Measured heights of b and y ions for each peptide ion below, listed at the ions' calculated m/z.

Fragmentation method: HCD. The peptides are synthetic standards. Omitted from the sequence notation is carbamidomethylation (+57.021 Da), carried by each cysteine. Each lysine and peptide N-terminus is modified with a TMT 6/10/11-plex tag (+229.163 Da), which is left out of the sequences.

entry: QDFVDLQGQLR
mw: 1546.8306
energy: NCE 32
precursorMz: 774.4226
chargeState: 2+
mz: [175.119, 288.203, 358.229, 416.262, 473.256, 601.342, 620.324, 714.426, 719.393, 829.453, 834.419, 928.521, 947.504, 1075.589, 1132.584, 1190.616, 1260.642, 1373.726]
i: [29, 4, 25, 2, 62, 5, 22, 100, 19, 14, 91, 10, 17, 51, 7, 22, 9, 8]
ann: ["y1", "y2", "b1", "y3", "b2", "y5", "b3", "y6", "b4", "y7", "b5", "y8", "b6", "y9", "b8", "y10", "b9", "b10"]

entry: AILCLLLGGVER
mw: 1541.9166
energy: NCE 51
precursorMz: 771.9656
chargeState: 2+
mz: [175.119, 301.207, 304.162, 403.230, 414.291, 460.251, 517.273, 527.375, 630.357, 687.406, 743.441, 800.490, 856.525, 913.574, 1016.556, 1129.640]
i: [51, 100, 5, 2, 61, 4, 7, 44, 4, 43, 3, 13, 3, 3, 2, 2]
ann: ["y1", "b1", "y2", "y3", "b2", "y4", "y5", "b3", "y6", "b4", "y7", "b5", "y8", "b6", "y9", "y10"]

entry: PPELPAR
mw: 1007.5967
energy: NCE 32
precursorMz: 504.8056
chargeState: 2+
mz: [175.119, 327.223, 343.209, 456.293, 553.318, 585.336, 666.402, 682.388, 763.455, 834.492]
i: [100, 6, 14, 92, 97, 4, 84, 46, 5, 42]
ann: ["y1", "b1", "y3", "y4", "b3", "y5", "b4", "y6", "b5", "b6"]

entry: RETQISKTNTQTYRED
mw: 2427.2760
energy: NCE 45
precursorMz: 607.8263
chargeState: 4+
mz: [134.045, 193.639, 258.161, 308.684, 372.714, 386.271, 419.188, 429.256, 434.603, 468.285, 472.772, 506.300, 515.314, 539.982, 582.252, 582.669, 616.362, 651.401, 670.706, 683.299, 701.925, 742.881, 744.420, 758.946, 786.397, 811.358, 857.504, 873.499, 912.406, 944.536, 1026.449, 1127.496]
i: [21, 46, 22, 24, 69, 25, 29, 23, 16, 29, 32, 54, 11, 48, 57, 39, 63, 12, 7, 100, 8, 12, 37, 21, 38, 42, 14, 10, 58, 29, 33, 42]
ann: ["y1", "b1++", "b2++", "b3++", "b4++", "b1", "y3", "b5++", "b7+++", "b8+++", "b6++", "b9+++", "b2", "b10+++", "y4", "b11+++", "b3", "b7++", "b13+++", "y5", "b8++", "y10++", "b4", "b9++", "y11++", "y6", "b5", "b11++", "y7", "b6", "y8", "y9"]